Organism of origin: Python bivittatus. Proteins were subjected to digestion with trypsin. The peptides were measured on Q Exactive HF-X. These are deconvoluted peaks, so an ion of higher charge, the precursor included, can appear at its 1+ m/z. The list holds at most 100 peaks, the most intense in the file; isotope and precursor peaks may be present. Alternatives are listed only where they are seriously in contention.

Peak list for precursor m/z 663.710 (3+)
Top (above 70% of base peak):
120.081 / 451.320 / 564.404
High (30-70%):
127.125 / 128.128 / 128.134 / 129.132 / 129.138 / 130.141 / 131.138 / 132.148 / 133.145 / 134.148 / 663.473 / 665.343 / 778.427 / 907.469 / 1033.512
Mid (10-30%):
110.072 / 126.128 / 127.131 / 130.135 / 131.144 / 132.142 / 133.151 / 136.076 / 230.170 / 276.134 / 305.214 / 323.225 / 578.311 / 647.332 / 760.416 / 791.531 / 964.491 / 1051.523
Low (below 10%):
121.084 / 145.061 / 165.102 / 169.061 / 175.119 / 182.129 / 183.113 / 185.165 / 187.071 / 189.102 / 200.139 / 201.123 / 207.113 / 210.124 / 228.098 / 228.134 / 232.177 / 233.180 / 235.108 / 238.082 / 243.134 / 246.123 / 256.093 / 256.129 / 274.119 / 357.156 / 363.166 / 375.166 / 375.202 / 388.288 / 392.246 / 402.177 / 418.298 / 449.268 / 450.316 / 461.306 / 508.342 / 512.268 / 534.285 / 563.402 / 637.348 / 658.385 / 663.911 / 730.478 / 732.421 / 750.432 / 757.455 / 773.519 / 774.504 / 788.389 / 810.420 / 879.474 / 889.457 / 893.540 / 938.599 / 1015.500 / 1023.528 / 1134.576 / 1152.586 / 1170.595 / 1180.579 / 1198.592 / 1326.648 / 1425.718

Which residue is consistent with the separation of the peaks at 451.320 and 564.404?
Here the gap is 113.084, a match for leucine or isoleucine (L/I) with its residue mass of 113.084.

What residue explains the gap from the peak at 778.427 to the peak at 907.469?
The spacing of 129.042 matches glutamate (E), whose residue mass is 129.043.

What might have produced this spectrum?
(+304.21)-SGESLEGSFQVIK(+304.21) (almost certain)

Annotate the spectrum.
imm. F 120.08 | imm. F 13C 121.08 | reporter 126.13 | reporter 127.13 | reporter 127.13 | reporter 128.13 | reporter 128.13 | reporter 129.13 | reporter 129.14 | reporter 130.14 | reporter 130.14 | reporter 131.14 | reporter 131.14 | reporter 132.14 | reporter 132.15 | reporter 133.15 | reporter 133.15 | reporter 134.15 | int GS 145.06 | int GE-H2O 169.06 | int SL-H2O 183.11 | int GE 187.07 | int QV-CO 200.14 | int SL 201.12 | int SF-CO 207.11 | int QV 228.13 | int SF 235.11 | int LE 243.13 | int FQ 276.13 | tag ion 305.21 | int SFQ 363.17 | int FQV 375.20 | b1 392.25 | b2 449.27 | y1 451.32 | y2 564.40 | b3 578.31 | a4 637.35 | b4-H2O 647.33 | b4 665.34 | a5 750.43 | b5-H2O 760.42 | y4-H2O 773.52 | y4-NH3 774.50 | b5 778.43 | y4 791.53 | a6 879.47 | b6-H2O 889.46 | b6 907.47 | y5 938.60 | b7 964.49 | a8 1023.53 | b8-H2O 1033.51 | b8 1051.52 | a9 1170.60 | b9-H2O 1180.58 | b9 1198.59 | b10 1326.65 | b11 1425.72

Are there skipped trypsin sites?
No site was missed.